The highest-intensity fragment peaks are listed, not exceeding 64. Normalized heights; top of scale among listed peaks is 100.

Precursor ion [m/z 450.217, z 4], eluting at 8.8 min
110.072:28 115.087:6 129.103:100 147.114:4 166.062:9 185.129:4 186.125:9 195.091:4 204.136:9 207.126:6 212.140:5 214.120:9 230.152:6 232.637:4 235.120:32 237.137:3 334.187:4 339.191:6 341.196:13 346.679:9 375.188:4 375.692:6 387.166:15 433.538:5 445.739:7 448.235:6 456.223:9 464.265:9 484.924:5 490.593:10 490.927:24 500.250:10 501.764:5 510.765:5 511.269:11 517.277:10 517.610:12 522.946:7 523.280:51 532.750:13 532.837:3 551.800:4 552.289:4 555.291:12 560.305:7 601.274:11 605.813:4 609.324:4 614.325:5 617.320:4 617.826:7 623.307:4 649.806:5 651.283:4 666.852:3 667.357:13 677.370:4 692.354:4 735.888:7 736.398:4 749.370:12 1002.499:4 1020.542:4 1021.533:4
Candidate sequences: {"RDDLPHGRAEEESMR": "90%"}
Formula: C71H116N26O27S
Calculated mass: 1796.8224 Da
Bonds covered: 5 of 14
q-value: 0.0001
Protein match: L-aspartate oxidase (DEACI_0555, A0A8S0WVX0)
Organism: Acididesulfobacillus acetoxydans
Observed mass: 1796.839 Da
Annotated peaks:
110.072 → imm. H
375.188 → y3-18
387.166 → b3
433.538 → y11(3+)
500.250 → b4
532.750 → y9(2+)
601.274 → y10(2+)
649.806 → y11(2+)
651.283 → y5
Likely co-fragmented peptide: TKPHVNVGTIGHVDHGK/4 at m/z 449.75, with y1 147.114, y2 204.136, b2 230.152, y3 341.196, y4 456.223, b4 464.265, y5 555.291, y6 692.354, y7 749.370

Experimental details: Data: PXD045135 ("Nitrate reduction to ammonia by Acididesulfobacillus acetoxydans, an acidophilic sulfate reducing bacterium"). Organism: Acididesulfobacillus acetoxydans. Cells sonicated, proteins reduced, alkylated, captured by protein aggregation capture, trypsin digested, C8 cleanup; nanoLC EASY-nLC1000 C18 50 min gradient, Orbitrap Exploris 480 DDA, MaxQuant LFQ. Recorded for this sample: strain: DSM 29876; material: cells; medium: anoxic basal medium with glycerol and yeast extract; time: mid-exponential phase; treatment: sulfate as electron acceptor (20 mM sulfate). The digestion used trypsin. Setup: Orbitrap Exploris 480, HCD.